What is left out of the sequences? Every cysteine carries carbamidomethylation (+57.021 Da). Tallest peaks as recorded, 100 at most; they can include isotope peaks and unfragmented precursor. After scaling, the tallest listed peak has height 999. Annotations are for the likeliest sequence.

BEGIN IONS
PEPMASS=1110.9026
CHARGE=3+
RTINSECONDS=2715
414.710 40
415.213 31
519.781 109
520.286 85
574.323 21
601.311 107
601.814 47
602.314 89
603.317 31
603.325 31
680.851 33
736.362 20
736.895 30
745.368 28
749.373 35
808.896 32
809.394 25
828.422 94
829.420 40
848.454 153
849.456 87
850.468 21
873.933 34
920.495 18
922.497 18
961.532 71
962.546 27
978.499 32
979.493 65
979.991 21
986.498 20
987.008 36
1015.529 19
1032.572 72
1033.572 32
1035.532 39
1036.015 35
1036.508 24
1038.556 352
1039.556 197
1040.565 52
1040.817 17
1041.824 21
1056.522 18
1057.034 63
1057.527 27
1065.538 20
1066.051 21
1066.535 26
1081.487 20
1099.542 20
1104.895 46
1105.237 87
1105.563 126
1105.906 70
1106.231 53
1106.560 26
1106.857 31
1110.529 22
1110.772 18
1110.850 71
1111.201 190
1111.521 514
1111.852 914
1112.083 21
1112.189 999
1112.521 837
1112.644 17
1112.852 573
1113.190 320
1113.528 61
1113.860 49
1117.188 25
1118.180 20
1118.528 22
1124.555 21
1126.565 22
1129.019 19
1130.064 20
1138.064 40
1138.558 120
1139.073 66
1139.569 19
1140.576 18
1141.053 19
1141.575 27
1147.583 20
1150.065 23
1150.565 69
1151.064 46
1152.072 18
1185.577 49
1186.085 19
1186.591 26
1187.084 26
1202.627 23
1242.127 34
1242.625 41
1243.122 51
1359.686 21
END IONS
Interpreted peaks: 828.422 = y7; 414.710 = y7²⁺; 1038.556 = y9; 519.781 = y9²⁺; 601.311 = y10²⁺; 1359.686 = y12; 808.896 = y14²⁺; 978.499 = y17²⁺; 1099.542 = y19²⁺; 1150.065 = y20²⁺; 1185.577 = y21²⁺; 1242.127 = y22²⁺; 749.373 = b6; 848.454 = b7; 961.532 = b8; 1032.572 = b9; 736.362 = y13-NH3²⁺; 1141.053 = y20-H2O²⁺; 1104.895 = precursor-H2O³⁺; 415.213 = y7²⁺ 13C; 520.286 = y9²⁺ 13C; 601.814 = y10²⁺ 13C; 809.394 = y14²⁺ 13C; 829.420 = y7 13C; 849.456 = b7 13C; 1033.572 = b9 13C; 1039.556 = y9 13C; 1040.565 = y9 13C2; 1105.237 = precursor-H2O³⁺ 13C; 1105.563 = precursor-H2O³⁺ 13C2; 1105.906 = precursor-H2O³⁺ 13C3; 1186.085 = y21²⁺ 13C; 1186.591 = y21²⁺ 13C2; 1187.084 = y21²⁺ 13C3; 1242.625 = y22²⁺ 13C; 1243.122 = y22²⁺ 13C2
Candidate: LDLPYFVLATQNPIEQEGTYPLPEAQLDR - confident
Modified residues: none
Monoisotopic mass: 3329.6820 Da
Backbone bonds with an ion: 11 of 28
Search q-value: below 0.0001
Observed mass: 3329.686 Da

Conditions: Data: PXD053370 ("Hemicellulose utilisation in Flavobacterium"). Sample from Flavobacterium sp. F52. Sample details: material: whole cells; medium: minimal A medium with glucose. Proteolysis: trypsin. MS instrument: Orbitrap Fusion.